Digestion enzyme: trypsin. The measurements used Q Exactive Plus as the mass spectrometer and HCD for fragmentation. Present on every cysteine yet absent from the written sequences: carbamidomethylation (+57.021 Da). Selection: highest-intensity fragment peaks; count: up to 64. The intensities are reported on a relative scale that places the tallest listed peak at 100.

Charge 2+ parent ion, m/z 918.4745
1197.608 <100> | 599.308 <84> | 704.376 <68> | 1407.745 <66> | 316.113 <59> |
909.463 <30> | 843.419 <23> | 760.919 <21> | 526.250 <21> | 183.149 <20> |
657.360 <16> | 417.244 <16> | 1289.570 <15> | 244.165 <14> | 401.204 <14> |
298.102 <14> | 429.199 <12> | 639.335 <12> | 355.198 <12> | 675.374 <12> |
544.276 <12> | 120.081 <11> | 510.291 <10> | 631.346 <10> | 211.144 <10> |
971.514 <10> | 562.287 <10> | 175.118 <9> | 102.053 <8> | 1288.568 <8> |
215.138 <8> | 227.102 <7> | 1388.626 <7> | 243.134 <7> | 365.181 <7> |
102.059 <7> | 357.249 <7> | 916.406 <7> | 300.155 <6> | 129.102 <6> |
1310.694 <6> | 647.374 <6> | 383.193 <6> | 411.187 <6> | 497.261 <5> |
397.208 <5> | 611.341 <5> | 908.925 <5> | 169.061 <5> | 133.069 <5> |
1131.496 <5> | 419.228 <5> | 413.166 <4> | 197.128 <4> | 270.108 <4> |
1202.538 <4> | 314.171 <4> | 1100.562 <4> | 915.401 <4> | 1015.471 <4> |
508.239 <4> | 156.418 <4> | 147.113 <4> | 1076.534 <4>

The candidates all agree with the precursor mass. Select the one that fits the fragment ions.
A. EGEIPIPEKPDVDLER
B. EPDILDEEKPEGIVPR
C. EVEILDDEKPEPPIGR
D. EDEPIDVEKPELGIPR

EGEIPIPEKPDVDLER, labeled A. Matched fragment ions of the b and y series: 17 for A, 2 for B, 1 for C and 1 for D.

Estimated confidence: high
Peak identities: y10 (1197.608), y10^2 (599.308), y12^2 (704.376), y12 (1407.745), b3 (316.113), prec-18^2 (909.463), y7 (843.419), y13^2 (760.919), b5 (526.250), int IP-28 (183.149), y3 (417.244), a4 (401.204), b3-18 (298.102), b4 (429.199), b6 (639.335), int PEK (355.198), y5 (631.346), int IP (211.144), y8 (971.514), y1 (175.118), a1 (102.053), int EI-28 (215.138), int PE (227.102), int EI (243.134), int GEI (300.155), y11 (1310.694), b4-18 (411.187), b9^2 (497.261), int GEIP (397.208), a6 (611.341), b2-18 (169.061), y9 (1100.562), b5-18 (508.239)